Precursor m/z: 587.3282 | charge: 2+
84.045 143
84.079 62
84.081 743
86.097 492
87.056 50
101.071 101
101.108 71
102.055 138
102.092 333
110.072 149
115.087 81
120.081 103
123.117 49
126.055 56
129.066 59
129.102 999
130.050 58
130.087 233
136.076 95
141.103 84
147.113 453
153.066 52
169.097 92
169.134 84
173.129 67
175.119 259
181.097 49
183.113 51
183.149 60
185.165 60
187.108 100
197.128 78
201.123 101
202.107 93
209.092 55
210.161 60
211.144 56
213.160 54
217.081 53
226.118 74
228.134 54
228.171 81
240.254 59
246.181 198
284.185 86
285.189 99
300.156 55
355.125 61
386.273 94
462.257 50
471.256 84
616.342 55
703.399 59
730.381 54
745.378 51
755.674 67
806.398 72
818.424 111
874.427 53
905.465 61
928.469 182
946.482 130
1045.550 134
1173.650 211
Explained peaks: {"147.11": "y(1) +K", "246.18": "y(2) +V", "462.26": "y(4) +SE", "703.40": "y(6) +QL", "818.42": "y(7) +D", "946.48": "y(8) +Q", "1045.55": "y(9) +V", "228.17": "b(2) +KV", "471.26": "b(4) +QD", "300.16": "b(5)^2+ +Q", "928.47": "b(8) +LSE", "129.10": "y(1)-H2O", "130.09": "y(1)-NH3", "210.16": "b(2)-H2O", "211.14": "b(2)-NH3", "101.11": "a(1)", "1173.65": "prec", "84.05": "imm E-H2O", "84.08": "imm K-NH3", "86.10": "imm L/I", "101.07": "imm Q", "102.06": "imm E"}
Suggested sequence: KVQDQLSEVK
Confidence: 0.99
Monoisotopic mass: 1172.6401 Da
Precursor error: +1.5 ppm
Matched intensity: 58%
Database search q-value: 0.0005
Observed mass: 1172.642 Da
Order not shown by the fragments: S7-E8

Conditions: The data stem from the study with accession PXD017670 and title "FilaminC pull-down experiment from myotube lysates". The study's record names Homo sapiens and Mus musculus. Experimental condition: strain: C2 myotubes; material: myotube lysate pull-down eluate (gel band). Enzyme used for proteolysis: trypsin. Instrument: Q Exactive. Peaks come from MaxQuant's processed lists, in which most multiply charged fragments are given as 1+.